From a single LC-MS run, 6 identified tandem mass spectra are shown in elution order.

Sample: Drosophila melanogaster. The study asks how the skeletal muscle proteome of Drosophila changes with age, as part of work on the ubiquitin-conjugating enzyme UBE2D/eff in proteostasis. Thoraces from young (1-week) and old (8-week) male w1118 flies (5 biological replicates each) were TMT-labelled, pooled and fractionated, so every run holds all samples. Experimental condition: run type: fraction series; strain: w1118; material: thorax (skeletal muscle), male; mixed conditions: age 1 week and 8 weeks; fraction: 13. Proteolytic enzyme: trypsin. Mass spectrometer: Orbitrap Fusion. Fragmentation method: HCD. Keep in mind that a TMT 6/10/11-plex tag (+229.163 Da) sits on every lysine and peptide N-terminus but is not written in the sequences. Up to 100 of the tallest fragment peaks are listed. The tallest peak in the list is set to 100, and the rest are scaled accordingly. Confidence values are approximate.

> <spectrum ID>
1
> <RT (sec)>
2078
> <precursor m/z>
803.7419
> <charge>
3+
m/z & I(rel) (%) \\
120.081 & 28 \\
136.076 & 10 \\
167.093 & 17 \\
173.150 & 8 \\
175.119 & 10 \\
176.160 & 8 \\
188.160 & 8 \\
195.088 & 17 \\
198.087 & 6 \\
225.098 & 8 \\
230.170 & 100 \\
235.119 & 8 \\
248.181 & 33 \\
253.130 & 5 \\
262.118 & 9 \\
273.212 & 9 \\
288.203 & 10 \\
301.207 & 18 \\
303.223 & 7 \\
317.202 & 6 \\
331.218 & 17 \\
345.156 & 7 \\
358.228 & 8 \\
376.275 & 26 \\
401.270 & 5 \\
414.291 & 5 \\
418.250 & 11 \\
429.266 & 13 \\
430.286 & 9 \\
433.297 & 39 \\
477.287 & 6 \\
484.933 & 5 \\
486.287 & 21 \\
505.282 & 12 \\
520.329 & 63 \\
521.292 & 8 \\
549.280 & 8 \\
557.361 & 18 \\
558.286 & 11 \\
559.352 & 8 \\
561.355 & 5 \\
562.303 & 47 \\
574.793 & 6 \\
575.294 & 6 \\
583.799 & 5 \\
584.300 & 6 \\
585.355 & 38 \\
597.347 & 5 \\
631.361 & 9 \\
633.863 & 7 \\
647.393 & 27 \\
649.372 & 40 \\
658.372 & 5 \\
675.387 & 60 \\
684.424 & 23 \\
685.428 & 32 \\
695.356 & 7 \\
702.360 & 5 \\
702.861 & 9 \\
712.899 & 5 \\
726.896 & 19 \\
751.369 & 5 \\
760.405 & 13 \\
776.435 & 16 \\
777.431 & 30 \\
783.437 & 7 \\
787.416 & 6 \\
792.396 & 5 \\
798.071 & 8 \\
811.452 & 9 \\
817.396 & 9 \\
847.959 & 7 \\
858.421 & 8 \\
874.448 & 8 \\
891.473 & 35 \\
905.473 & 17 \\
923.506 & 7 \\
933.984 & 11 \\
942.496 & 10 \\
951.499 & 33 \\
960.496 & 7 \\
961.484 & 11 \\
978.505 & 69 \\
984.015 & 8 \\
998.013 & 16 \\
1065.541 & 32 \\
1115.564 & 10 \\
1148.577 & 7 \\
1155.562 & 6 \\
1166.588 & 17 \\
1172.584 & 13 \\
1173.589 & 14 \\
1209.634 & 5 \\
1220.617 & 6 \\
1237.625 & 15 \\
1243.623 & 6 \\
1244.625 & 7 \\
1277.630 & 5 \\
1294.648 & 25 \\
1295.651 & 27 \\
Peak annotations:
- imm F, 120.081
- internal-GH-CO, 167.093
- internal-GH, 195.088
- internal-HS, 225.098
- cleaved tag, 230.170
- internal-FN, 262.118
- a1+, 303.223
- b1+, 331.218
- y1+, 376.275
- b2+, 418.250
- y2+, 433.297
- a3+, 477.287
- b3+, 505.282
- y3+, 520.329
- y8-H2O++, 549.280
- y8++, 558.286
- b4+, 562.303
- y4-H2O+, 631.361
- a5+, 647.393
- y4+, 649.372
- b5+, 675.387
- y5-NH3+, 760.405
- y5+, 777.431
- precursor-NH3+++, 798.071
- y6-NH3+, 874.448
- y6+, 891.473
- a7+, 923.506
- b7+, 951.499
- y7-H2O+, 960.496
- y7-NH3+, 961.484
- y7+, 978.505
- b8+, 1065.541
- y8+, 1115.564
- b9-H2O+, 1148.577
- y9-NH3+, 1155.562
- b9+, 1166.588
- y9+, 1172.584
- y9+ 13C, 1173.589
- a10+, 1209.634
- b10+, 1237.625
- y10+, 1243.623
- y10+ 13C, 1244.625
- b11-NH3+, 1277.630
- b11+, 1294.648
- b11+ 13C, 1295.651
Likeliest peptide: TSSGIEFNTAGHSNQESGK
Chance of being right: 99%
Share of listed intensity explained: 63%; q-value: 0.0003; Protein match: Voltage-dependent anion-selective channel (porin, Q94920); Protein's organism: Drosophila melanogaster

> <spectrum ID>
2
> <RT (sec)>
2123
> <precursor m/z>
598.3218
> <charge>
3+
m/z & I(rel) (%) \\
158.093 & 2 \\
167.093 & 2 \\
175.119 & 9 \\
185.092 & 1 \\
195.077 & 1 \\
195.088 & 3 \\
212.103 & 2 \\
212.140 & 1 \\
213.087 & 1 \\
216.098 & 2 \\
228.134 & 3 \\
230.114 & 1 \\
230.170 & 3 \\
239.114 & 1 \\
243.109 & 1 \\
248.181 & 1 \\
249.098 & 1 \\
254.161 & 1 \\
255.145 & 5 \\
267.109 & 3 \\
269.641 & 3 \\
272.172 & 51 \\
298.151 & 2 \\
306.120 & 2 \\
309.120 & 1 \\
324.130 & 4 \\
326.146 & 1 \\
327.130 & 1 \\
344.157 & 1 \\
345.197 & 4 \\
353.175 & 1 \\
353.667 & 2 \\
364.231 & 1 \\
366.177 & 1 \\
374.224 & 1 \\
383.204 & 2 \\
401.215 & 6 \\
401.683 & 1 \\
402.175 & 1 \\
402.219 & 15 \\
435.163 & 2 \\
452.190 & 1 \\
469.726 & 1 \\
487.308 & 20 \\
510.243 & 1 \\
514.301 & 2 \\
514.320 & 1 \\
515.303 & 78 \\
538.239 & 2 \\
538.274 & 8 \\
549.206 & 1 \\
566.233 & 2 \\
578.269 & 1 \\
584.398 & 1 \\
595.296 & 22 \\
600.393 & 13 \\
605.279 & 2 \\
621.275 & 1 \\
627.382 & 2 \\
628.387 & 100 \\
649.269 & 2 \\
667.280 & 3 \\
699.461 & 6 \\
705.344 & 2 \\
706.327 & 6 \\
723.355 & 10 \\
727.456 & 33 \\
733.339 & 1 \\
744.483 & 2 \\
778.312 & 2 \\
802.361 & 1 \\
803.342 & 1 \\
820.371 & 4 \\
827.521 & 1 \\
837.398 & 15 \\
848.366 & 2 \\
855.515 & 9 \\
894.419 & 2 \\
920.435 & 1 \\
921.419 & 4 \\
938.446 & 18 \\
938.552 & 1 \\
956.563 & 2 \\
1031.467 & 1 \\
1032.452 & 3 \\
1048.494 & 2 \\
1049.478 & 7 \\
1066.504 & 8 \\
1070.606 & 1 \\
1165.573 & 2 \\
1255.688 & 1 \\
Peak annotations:
- y1-NH3+, 158.093
- internal-GH-CO, 167.093
- y1+, 175.119
- internal-GH, 195.088
- internal-QT-H2O, 212.103
- internal-TN, 216.098
- internal-VQ, 228.134
- internal-QT, 230.114
- cleaved tag, 230.170
- internal-HE-CO, 239.114
- internal-NQ, 243.109
- internal-HE-H2O, 249.098
- y2-H2O+, 254.161
- y2-NH3+, 255.145
- internal-HE, 267.109
- y4++, 269.641
- y2+, 272.172
- y5++, 298.151
- internal-GHE-H2O, 306.120
- internal-GHE, 324.130
- internal-QTN-H2O, 326.146
- internal-QTN, 344.157
- b1+, 345.197
- y6-H2O++, 353.175
- y6-NH3++, 353.667
- a2+, 374.224
- y3-H2O+, 383.204
- y3+, 401.215
- b2+, 402.219
- internal-QGHE, 452.190
- y8++, 469.726
- a3+, 487.308
- b3+, 515.303
- y4+, 538.274
- y5-NH3+, 578.269
- y5+, 595.296
- a4+, 600.393
- b4+, 628.387
- a5+, 699.461
- y6-H2O+, 705.344
- y6-NH3+, 706.327
- y6+, 723.355
- b5+, 727.456
- y7-NH3+, 820.371
- a6+, 827.521
- y7+, 837.398
- b6+, 855.515
- y8-H2O+, 920.435
- y8-NH3+, 921.419
- y8+, 938.446
- b7-H2O+, 938.552
- b7+, 956.563
- y9-H2O+, 1048.494
- y9-NH3+, 1049.478
- y9+, 1066.504
- b8+, 1070.606
- y10+, 1165.573
- b10+, 1255.688
Likeliest peptide: DGLLVQTNQGHEPR
Chance of being right: 99%
Share of listed intensity explained: 91%; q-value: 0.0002; Protein match: Gelsolin (Gel, Q07171); Protein's organism: Drosophila melanogaster

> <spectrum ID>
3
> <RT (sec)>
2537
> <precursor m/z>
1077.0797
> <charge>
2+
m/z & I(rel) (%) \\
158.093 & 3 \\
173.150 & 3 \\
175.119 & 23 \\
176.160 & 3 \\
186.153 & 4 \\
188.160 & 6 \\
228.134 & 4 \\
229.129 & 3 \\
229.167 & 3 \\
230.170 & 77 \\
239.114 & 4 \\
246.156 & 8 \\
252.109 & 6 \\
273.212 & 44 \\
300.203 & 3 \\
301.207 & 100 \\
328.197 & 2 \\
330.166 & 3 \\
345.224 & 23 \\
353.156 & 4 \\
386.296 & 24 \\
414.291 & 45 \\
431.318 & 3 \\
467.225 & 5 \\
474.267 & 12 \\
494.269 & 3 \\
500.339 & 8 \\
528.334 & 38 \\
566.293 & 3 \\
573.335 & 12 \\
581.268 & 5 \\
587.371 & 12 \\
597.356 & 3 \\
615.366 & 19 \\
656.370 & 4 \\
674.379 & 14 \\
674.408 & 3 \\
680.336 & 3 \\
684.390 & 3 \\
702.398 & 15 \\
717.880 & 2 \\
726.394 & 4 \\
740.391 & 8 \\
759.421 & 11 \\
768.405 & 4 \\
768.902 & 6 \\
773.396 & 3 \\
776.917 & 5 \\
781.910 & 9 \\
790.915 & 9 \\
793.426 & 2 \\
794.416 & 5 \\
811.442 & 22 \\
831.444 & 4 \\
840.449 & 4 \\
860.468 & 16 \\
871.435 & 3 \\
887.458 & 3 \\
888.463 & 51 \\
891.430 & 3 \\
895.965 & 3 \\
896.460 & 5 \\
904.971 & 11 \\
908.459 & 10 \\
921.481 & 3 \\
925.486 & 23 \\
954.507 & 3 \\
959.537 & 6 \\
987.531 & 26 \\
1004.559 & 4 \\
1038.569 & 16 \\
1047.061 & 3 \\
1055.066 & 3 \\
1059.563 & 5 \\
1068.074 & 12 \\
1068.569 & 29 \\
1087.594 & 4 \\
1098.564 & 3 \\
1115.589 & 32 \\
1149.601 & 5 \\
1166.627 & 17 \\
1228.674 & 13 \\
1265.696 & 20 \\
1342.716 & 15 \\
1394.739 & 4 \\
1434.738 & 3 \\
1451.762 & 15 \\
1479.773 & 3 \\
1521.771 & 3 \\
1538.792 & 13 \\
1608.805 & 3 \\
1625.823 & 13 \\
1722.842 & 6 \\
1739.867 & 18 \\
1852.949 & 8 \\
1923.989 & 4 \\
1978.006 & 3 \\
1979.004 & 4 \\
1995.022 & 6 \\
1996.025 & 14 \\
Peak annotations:
- y1-NH3+, 158.093
- y1+, 175.119
- internal-IN, 228.134
- y2-NH3+, 229.129
- cleaved tag, 230.170
- internal-HT, 239.114
- y2+, 246.156
- internal-NH, 252.109
- a1+, 273.212
- b1+, 301.207
- y3-NH3+, 328.197
- internal-TVE, 330.166
- y3+, 345.224
- internal-NHT, 353.156
- a2+, 386.296
- b2+, 414.291
- internal-HTVE, 467.225
- y4+, 474.267
- a3+, 500.339
- b3+, 528.334
- y5+, 573.335
- a4+, 587.371
- b4-H2O+, 597.356
- b4+, 615.366
- y6-H2O+, 656.370
- y6+, 674.379
- a5+, 674.408
- b5-H2O+, 684.390
- b5+, 702.398
- b12++, 740.391
- b6+, 759.421
- b13-H2O++, 781.910
- b13++, 790.915
- y7-H2O+, 793.426
- y7-NH3+, 794.416
- y7+, 811.442
- b14-H2O++, 831.444
- b14++, 840.449
- a7+, 860.468
- b7-NH3+, 871.435
- b7+, 888.463
- b15-H2O++, 895.965
- b15-NH3++, 896.460
- b15++, 904.971
- y8-NH3+, 908.459
- y8+, 925.486
- b16++, 954.507
- a8+, 959.537
- b8+, 987.531
- y9+, 1038.569
- precursor-H2O++, 1068.074
- precursor-NH3++, 1068.569
- a9+, 1087.594
- b9-NH3+, 1098.564
- b9+, 1115.589
- y10-NH3+, 1149.601
- y10+, 1166.627
- b10+, 1228.674
- y11+, 1265.696
- b11+, 1342.716
- y12+, 1394.739
- y13-NH3+, 1434.738
- y13+, 1451.762
- b12+, 1479.773
- y14-NH3+, 1521.771
- y14+, 1538.792
- y15-NH3+, 1608.805
- y15+, 1625.823
- y16-NH3+, 1722.842
- y16+, 1739.867
- y17+, 1852.949
Likeliest peptide: AINSSGEVQINHTVEVAR
Chance of being right: 99%
Share of listed intensity explained: 89%; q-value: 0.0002; Protein match: Stretchin-Mlck, isoform R (Strn-Mlck, A1ZA73); Protein's organism: Drosophila melanogaster

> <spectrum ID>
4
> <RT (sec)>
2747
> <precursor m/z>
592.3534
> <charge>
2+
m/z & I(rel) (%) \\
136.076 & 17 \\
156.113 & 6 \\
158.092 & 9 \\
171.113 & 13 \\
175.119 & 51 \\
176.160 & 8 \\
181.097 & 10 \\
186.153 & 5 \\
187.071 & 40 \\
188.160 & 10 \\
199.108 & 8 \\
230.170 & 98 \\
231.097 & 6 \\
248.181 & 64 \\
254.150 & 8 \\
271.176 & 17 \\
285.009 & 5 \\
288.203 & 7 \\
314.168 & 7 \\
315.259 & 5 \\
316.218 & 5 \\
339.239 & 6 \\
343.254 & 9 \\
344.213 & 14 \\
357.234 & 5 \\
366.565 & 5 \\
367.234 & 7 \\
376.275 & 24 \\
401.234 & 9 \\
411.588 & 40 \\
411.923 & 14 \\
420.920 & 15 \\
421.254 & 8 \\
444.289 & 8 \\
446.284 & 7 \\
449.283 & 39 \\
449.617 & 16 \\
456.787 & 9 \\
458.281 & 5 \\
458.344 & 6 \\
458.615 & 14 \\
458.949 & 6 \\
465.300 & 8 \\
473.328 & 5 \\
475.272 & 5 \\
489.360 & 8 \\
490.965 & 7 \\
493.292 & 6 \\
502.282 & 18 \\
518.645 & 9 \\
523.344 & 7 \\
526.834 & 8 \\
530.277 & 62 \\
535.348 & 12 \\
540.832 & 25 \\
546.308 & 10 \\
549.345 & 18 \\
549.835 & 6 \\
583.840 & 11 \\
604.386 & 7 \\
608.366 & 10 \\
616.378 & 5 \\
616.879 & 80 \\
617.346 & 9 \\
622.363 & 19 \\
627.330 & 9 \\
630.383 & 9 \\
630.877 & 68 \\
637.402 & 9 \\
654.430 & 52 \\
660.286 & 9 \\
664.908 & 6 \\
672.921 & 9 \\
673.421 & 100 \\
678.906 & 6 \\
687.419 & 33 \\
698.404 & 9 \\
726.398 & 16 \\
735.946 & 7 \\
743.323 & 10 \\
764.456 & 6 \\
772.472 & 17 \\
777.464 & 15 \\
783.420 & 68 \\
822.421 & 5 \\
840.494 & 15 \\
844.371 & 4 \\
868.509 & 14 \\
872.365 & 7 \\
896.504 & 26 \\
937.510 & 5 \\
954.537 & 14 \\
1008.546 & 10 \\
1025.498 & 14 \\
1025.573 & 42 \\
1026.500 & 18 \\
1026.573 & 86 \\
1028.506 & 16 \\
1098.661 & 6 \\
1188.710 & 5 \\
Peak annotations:
- y1-NH3+, 158.092
- y1+, 175.119
- cleaved tag, 230.170
- internal-PVG, 254.150
- y2-NH3+, 271.176
- y2+, 288.203
- a1+, 316.218
- b1+, 344.213
- internal-PVGI, 367.234
- b2+, 401.234
- a3+, 502.282
- b3+, 530.277
- precursor-NH3++, 583.840
- b4+, 627.330
- y6-NH3+, 637.402
- y6+, 654.430
- a5+, 698.404
- b5+, 726.398
- b6+, 783.420
- y8+, 840.494
- a7+, 868.509
- b7+, 896.504
Likeliest peptide: NGEPVGILR
Chance of being right: 99%
Share of listed intensity explained: 30%; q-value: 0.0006

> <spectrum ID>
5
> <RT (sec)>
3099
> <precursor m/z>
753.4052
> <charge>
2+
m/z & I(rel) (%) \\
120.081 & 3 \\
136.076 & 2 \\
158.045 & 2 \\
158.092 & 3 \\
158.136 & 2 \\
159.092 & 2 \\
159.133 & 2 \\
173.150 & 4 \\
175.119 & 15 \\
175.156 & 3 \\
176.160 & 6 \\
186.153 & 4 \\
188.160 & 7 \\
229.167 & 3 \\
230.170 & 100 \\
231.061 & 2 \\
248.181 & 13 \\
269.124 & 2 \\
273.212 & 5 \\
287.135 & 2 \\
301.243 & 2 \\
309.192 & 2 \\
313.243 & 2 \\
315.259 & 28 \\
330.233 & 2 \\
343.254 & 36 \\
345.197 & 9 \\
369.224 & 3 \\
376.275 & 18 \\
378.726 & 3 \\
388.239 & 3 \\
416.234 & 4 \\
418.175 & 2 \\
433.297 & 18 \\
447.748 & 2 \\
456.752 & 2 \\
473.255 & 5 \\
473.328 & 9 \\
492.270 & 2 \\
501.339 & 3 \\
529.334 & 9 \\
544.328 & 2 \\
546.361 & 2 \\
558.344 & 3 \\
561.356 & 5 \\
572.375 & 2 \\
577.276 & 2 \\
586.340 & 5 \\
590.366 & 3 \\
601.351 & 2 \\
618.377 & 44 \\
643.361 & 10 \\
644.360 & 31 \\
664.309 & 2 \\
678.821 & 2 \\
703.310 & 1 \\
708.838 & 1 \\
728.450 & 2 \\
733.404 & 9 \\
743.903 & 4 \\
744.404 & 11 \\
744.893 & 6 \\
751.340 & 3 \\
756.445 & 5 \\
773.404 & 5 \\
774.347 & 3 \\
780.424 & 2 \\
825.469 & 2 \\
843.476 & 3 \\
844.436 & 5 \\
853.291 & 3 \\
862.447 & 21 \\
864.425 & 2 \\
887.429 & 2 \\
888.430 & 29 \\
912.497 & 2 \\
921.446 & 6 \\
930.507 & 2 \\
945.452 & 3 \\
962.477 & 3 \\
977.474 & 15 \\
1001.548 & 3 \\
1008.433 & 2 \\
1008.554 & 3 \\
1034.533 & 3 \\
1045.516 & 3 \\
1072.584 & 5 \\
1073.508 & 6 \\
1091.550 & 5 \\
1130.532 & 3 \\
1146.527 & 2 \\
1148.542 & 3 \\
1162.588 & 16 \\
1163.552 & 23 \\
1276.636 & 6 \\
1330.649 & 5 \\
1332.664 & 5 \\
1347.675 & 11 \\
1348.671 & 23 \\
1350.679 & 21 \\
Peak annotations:
- imm W, 159.092
- cleaved tag, 230.170
- a1+, 315.259
- b1+, 343.254
- y1+, 376.275
- y2+, 433.297
- a2+, 501.339
- b2+, 529.334
- y3-NH3+, 544.328
- y3+, 561.356
- y4-NH3+, 601.351
- y4+, 618.377
- b3+, 644.360
- y5+, 733.404
- precursor-H2O++, 744.404
- precursor-NH3++, 744.893
- b4+, 773.404
- y6-H2O+, 844.436
- y6+, 862.447
- b5+, 888.430
- b6+, 945.452
- y7+, 977.474
- a7+, 1045.516
- b7+, 1073.508
- b8+, 1130.532
- y8-NH3+, 1146.527
- y8+, 1163.552
Likeliest peptide: IWDEDGQGK
Chance of being right: 99%
Share of listed intensity explained: 58%; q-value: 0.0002; Protein match: Nucleoporin seh1 (Nup44A, Q7K2X8); Protein's organism: Drosophila melanogaster
Likely also present: DAGLGLSSAAMER [z=2] - y1+ 175.119, b2+ 416.234, b3+ 473.255, y5+ 577.276, b4+ 586.340, b5+ 643.361, y6+ 664.309, y7+ 751.340, b6+ 756.445, b7+ 843.476, y8+ 864.425, y9+ 921.446, b8+ 930.507, b9+ 1001.548, y10+ 1034.533, b10+ 1072.584, y11+ 1091.550, y12+ 1162.588, b12+ 1332.664

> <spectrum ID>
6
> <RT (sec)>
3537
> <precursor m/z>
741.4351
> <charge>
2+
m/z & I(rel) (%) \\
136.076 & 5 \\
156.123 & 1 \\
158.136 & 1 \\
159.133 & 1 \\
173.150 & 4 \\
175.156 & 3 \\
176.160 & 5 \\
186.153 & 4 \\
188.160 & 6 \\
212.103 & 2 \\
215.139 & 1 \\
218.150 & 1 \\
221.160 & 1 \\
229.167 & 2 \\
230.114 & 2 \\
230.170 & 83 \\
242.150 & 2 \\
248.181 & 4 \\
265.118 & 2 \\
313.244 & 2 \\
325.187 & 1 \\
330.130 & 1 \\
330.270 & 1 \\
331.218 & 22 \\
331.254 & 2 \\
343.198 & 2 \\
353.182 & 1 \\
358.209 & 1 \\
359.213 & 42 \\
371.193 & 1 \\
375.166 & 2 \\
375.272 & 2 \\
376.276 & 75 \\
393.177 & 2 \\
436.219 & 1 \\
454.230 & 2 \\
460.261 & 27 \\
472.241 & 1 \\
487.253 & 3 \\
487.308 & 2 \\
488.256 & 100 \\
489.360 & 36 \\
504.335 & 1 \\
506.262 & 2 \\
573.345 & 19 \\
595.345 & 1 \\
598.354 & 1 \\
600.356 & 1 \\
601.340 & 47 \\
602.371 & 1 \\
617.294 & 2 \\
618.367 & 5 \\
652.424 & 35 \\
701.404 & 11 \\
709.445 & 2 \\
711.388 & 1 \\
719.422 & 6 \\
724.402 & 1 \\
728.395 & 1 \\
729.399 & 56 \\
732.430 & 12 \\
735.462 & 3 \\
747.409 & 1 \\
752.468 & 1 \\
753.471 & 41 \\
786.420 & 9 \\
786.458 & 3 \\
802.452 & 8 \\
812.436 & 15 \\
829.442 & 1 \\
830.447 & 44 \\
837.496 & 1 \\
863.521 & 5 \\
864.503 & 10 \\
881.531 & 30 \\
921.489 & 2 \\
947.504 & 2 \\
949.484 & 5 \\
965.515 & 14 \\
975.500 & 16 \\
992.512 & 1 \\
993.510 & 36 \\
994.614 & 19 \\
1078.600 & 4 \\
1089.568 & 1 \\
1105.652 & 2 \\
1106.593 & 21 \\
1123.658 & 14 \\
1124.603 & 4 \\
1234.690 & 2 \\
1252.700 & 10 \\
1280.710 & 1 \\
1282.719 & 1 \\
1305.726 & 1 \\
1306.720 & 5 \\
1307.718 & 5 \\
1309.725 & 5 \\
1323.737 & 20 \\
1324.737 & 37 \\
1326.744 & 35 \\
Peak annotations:
- imm Y, 136.076
- internal-QT-H2O, 212.103
- internal-QT, 230.114
- cleaved tag, 230.170
- internal-IQ, 242.150
- internal-TY, 265.118
- internal-IQT-H2O, 325.187
- a1+, 331.218
- internal-IQT, 343.198
- internal-EIQ-H2O, 353.182
- b1+, 359.213
- internal-EIQ, 371.193
- internal-QTY-H2O, 375.166
- y1+, 376.276
- internal-QTY, 393.177
- a2+, 460.261
- internal-EIQT, 472.241
- b2+, 488.256
- y2+, 489.360
- internal-IQTY, 506.262
- a3+, 573.345
- b3+, 601.340
- y3+, 652.424
- a4+, 701.404
- b4-H2O+, 711.388
- b4+, 729.399
- precursor-H2O++, 732.430
- y4-H2O+, 735.462
- y4+, 753.471
- a5+, 802.452
- b5-H2O+, 812.436
- b5+, 830.447
- y5-H2O+, 863.521
- y5-NH3+, 864.503
- y5+, 881.531
- a6+, 965.515
- b6-H2O+, 975.500
- b6+, 993.510
- y6+, 994.614
- a7+, 1078.600
- b7-NH3+, 1089.568
- y7-H2O+, 1105.652
- b7+, 1106.593
- y7+, 1123.658
Likeliest peptide: EEIQTYIK
Chance of being right: 99%
Share of listed intensity explained: 79%; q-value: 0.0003; Protein match: Glycerol-3-phosphate dehydrogenase (Gpo1, Q7K569); Protein's organism: Drosophila melanogaster